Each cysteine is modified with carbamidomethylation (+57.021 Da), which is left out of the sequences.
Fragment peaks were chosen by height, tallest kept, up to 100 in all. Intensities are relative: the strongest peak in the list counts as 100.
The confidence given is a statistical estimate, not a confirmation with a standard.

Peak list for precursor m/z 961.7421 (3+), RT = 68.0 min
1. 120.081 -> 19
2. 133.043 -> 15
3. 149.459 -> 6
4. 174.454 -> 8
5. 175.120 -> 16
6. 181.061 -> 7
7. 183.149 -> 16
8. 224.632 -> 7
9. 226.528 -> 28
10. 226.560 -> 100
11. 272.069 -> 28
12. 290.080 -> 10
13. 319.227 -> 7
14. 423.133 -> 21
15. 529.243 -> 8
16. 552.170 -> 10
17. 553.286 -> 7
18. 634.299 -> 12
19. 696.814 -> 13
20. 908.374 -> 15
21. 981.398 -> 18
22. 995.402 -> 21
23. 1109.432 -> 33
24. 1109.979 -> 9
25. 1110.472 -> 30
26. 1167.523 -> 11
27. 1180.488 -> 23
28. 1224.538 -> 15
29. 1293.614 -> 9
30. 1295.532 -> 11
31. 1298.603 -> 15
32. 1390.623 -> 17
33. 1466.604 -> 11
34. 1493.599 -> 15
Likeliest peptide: (ac)-SCFDLCRPCGPTPLANSCNEACVR, 90%
Formula: C115H183N37O40S5
Calculated mass: 2882.2027 Da
Mass error: +0.6 ppm
Intensity explained: 48%
Precursor neutral mass: 2882.204 Da
Matched peaks: immonium F (120.081) | immonium C(cam) (133.043) | y1 (175.120) | b2-H2O (272.069) | b2 (290.080) | int(CFD) (423.133) | b4 (552.170) | y5 (634.299) | y7 (908.374) | b7 (981.398) | y8 (995.402) | y9 (1109.432) | y19++ (1109.979) | y10 (1180.488) | y12 (1390.623) | b12 (1493.599)

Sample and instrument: The sample: material: tomb wall material. Digestion: trypsin. The measurements used Orbitrap Exploris 480 as the mass spectrometer and HCD for fragmentation.